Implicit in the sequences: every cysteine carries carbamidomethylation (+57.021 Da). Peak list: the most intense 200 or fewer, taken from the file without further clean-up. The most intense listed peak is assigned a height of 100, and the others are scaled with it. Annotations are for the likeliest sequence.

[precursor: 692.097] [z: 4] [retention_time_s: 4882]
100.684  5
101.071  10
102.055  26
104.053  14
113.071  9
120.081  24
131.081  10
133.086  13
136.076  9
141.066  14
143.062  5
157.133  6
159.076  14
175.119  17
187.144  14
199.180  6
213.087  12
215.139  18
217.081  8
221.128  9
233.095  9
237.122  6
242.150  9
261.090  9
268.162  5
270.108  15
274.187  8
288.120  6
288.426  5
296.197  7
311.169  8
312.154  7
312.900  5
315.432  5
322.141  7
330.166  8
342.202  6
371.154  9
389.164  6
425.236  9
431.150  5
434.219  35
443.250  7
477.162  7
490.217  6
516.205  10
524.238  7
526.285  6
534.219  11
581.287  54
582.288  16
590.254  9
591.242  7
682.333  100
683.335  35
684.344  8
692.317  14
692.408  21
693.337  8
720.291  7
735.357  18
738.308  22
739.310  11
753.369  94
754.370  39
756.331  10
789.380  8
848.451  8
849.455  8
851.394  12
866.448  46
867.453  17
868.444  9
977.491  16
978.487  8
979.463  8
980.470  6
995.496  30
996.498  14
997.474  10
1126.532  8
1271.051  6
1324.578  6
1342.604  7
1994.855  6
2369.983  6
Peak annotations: 175.119 -> y1, 274.187 -> y2, 434.219 -> y3, 581.287 -> y4, 682.333 -> y5, 753.369 -> y6, 866.448 -> y7, 995.496 -> y8, 1126.532 -> y9, 1342.604 -> y11, 159.076 -> b2, 288.120 -> b3, 389.164 -> b4, 756.331 -> b7, 997.474 -> b9, 735.357 -> y6-18, 848.451 -> y7-18, 977.491 -> y8-18, 1324.578 -> y11-18, 141.066 -> b2-18, 270.108 -> b3-18, 371.154 -> b4-18, 534.219 -> b5-18, 591.242 -> b6-18, 738.308 -> b7-18, 851.394 -> b8-18, 979.463 -> b9-18, 131.081 -> a2, 187.144 -> int TL-28, 215.139 -> int TL, 217.081 -> int DT, 233.095 -> int TM, 242.150 -> int IQ, 261.090 -> int ME, 312.154 -> int LDT-18, 322.141 -> int TYG, 330.166 -> int LDT, 342.202 -> int LLD, 443.250 -> int TLLD, 477.162 -> int DTME, 101.071 -> imm Q, 102.055 -> imm E, 104.053 -> imm M, 120.081 -> imm F, 136.076 -> imm Y, 582.288 -> y4 13C, 683.335 -> y5 13C, 684.344 -> y5 13C2, 739.310 -> b7-18 13C, 754.370 -> y6 13C, 849.455 -> y7-18 13C, 867.453 -> y7 13C, 978.487 -> y8-18 13C, 980.470 -> b9-18 13C, 996.498 -> y8 13C
Call: GTETYGFIQVTLLDTMELATFCVR, high
Calculated mass: 2764.3452 Da
Explained intensity: 80%
Backbone bonds with an ion: 15 of 23
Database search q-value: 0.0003
Precursor neutral mass: 2764.359 Da

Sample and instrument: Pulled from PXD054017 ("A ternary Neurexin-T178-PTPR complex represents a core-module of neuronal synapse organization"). Organisms in this study: Mus musculus and Rattus norvegicus. Protease for the digest: trypsin.